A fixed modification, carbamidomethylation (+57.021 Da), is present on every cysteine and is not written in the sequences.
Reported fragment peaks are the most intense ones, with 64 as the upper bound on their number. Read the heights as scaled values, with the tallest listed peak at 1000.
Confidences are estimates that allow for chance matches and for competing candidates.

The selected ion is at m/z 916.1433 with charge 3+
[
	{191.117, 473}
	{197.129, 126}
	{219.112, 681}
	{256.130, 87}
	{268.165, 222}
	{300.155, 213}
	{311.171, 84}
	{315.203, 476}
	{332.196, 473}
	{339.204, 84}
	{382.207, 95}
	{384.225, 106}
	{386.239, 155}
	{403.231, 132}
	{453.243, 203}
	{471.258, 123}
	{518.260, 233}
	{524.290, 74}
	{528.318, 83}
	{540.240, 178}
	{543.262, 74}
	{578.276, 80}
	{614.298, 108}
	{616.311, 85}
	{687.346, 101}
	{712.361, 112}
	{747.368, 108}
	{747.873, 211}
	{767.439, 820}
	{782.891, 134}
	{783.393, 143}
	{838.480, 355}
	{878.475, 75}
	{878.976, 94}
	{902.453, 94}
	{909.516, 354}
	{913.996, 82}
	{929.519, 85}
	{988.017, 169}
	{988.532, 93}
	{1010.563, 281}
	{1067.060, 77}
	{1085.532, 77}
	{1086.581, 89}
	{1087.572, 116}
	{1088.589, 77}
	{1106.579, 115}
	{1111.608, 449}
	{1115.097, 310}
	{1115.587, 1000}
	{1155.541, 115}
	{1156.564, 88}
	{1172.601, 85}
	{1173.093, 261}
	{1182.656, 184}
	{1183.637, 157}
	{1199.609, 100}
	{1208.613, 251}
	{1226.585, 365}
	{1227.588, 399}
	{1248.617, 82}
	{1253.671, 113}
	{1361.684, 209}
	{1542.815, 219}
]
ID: unidentified

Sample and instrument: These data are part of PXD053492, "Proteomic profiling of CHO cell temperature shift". Organism of origin: Cricetulus griseus. Sample conditions: strain: CHO-K1 (monoclonal antibody producing); material: cells; medium: SFM-II; treatment: 37 °C (no shift). Proteins were subjected to digestion with trypsin. Note that the data were acquired on Orbitrap Eclipse with HCD fragmentation.